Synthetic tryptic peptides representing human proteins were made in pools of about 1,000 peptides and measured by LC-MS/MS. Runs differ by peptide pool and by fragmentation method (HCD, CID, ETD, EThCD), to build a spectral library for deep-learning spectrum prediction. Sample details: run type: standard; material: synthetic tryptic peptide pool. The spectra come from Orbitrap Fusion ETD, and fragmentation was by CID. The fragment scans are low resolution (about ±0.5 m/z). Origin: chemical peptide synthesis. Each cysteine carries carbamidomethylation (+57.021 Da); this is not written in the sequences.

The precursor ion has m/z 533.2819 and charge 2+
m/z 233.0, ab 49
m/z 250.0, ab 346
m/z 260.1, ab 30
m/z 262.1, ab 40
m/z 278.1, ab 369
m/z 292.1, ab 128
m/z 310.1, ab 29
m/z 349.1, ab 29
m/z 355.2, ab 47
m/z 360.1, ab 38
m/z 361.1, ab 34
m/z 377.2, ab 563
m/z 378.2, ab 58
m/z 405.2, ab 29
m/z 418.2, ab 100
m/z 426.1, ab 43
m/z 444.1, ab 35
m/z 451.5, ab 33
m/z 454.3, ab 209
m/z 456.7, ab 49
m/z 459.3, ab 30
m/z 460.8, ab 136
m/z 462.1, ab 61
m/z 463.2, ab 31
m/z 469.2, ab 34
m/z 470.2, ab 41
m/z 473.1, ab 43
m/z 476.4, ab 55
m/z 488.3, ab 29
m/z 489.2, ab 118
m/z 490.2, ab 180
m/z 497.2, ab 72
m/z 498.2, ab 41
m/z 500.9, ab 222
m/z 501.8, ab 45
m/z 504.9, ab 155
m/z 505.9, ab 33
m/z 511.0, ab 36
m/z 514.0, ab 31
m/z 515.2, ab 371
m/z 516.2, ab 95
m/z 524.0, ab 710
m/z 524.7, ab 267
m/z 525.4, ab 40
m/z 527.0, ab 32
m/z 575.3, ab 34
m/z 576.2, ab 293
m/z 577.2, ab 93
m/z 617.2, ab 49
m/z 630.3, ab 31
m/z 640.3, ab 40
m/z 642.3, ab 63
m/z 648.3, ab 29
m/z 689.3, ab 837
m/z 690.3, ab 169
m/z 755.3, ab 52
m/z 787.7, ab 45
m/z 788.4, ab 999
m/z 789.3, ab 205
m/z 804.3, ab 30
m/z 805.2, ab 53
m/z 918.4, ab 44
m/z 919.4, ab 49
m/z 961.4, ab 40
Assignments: 262.1 y2, 418.2 y4, 489.2 y5, 576.2 y6, 689.3 y7, 788.4 y8, 278.1 b2, 377.2 b3, 490.2 b4, 648.3 b6, 804.3 b8, 919.4 b9, 260.1 b2-H2O, 360.1 b3-NH3, 473.1 b4-NH3, 630.3 b6-H2O, 250.0 a2, 349.1 a3, 524.0 p-H2O++, 378.2 b3 13C, 690.3 y7 13C, 789.3 y8 13C
Best match: NYVLSAGVDK, probability 99%
Modified residues: none
Chemical formula: C47H76N12O16
Calculated monoisotopic mass: 1064.5502 Da
Intensity explained: 63%
Bonds covered: 7 of 9
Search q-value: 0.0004
Specificity: one end was not made by the enzyme
Order not shown by the fragments: N1-Y2, G7-V8